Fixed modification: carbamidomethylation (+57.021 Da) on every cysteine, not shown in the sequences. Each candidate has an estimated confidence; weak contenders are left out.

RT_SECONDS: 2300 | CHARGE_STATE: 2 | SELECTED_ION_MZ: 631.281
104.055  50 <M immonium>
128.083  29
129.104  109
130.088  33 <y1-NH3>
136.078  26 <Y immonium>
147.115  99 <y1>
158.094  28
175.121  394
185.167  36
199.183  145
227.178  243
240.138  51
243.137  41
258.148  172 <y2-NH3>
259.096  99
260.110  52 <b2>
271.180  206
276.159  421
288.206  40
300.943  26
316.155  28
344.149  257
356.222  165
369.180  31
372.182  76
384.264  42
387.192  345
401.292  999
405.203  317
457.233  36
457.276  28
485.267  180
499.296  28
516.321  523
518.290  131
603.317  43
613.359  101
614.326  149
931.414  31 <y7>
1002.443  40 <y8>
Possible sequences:
1. MQAYADFCQK | 90%
Formula: C54H80N14O17S2; Monoisotopic mass: 1260.5267 Da; From protein: LacI family DNA-binding transcriptional regulator (RAK27_02725, A0AAW9JSM3); Protein positions: 192-201; Measured neutral mass: 1260.547 Da

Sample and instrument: Recorded for this sample: material: bacterial cells; medium: meat simulation medium; time: exponential growth phase. Proteolysis: trypsin. Fragment spectra were generated by HCD and measured on Q Exactive HF-X.